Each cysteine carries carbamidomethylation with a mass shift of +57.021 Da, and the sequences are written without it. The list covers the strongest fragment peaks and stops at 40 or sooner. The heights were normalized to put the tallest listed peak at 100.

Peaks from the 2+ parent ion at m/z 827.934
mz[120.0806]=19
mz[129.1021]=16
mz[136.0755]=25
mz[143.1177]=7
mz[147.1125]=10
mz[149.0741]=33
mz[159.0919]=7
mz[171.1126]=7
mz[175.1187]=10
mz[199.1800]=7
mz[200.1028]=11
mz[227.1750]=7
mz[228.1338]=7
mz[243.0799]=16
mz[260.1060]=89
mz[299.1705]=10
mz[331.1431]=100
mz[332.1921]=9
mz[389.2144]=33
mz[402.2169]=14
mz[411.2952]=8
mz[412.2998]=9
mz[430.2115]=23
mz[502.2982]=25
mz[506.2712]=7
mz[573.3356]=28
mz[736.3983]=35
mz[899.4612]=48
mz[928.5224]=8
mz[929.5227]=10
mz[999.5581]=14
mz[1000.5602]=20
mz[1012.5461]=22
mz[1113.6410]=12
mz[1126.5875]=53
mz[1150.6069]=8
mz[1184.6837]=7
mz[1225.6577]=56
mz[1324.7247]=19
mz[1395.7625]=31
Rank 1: MQAVVNLYYALGGGAK [very strong, 99%]
Molecular formula: C75H119N19O21S; Calculated mass: 1653.8549 Da; Explained intensity: 79%; Precursor neutral mass: 1653.853 Da
Identified fragments:
129.1021 → y1-H2O
136.0755 → Y immonium
143.1177 → int AV-CO
147.1125 → y1
171.1126 → int AV
200.1028 → int QA
228.1338 → int NL
243.0799 → b2-NH3
260.1060 → b2
299.1705 → int QAV
331.1431 → b3
332.1921 → y4
389.2144 → y5
402.2169 → a4
430.2115 → b4
502.2982 → y6
573.3356 → y7
736.3983 → y8
899.4612 → y9
1012.5461 → y10
1126.5875 → y11
1225.6577 → y12
1324.7247 → y13
1395.7625 → y14

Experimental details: Enzyme used for proteolysis: trypsin. MS instrument: Q Exactive HF | fragmentation: HCD.